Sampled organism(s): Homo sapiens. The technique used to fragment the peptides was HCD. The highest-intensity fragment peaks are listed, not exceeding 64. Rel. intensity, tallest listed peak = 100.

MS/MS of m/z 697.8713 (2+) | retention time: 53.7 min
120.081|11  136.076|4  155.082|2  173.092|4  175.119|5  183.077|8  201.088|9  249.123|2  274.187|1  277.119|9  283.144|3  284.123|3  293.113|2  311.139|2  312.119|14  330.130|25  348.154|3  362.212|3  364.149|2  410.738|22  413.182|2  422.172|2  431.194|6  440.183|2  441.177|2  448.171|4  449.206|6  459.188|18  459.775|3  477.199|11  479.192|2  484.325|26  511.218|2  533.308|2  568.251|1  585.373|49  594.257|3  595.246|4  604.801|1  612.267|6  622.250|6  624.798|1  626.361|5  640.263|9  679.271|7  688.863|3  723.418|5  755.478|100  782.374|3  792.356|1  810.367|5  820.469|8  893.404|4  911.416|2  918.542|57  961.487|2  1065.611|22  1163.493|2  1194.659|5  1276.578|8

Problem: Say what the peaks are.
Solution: 175.119 = y1 | 274.187 = y2 | 484.325 = y4 | 585.373 = y5 | 755.478 = y7 | 918.542 = y8 | 459.775 = y8^2 | 1065.611 = y9 | 533.308 = y9^2 | 1194.659 = y10 | 201.088 = b2 | 330.130 = b3 | 477.199 = b4 | 640.263 = b5 | 810.367 = b7 | 911.416 = b8 | 183.077 = b2-H2O | 312.119 = b3-H2O | 459.188 = b4-H2O | 622.250 = b5-H2O | 679.271 = b6-H2O | 792.356 = b7-H2O | 893.404 = b8-H2O | 173.092 = a2 | 449.206 = a4 | 612.267 = a5 | 782.374 = a7 | 688.863 = precursor-H2O^2 | 249.123 = int(EF-CO) | 277.119 = int(EF) | 283.144 = int(FY-CO) | 311.139 = int(FY) | 348.154 = int(AEF) | 422.172 = int(EFY-H2O) | 440.183 = int(EFY) | 511.218 = int(AEFY) | 120.081 = Imm-F | 136.076 = Imm-Y

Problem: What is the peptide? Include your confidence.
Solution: EAEFYGITPLVR
How sure: confident

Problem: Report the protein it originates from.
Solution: BTB/POZ domain-containing protein KCTD3 (KCTD3, Q9Y597), residues 96 to 107.

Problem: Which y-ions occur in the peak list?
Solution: y1, y2, y4, y5, y7, y8, y9 and y10.

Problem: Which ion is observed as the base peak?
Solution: Peak m/z 755.478 -> y7: the last 7 residues (GITPLVR), charge 1+.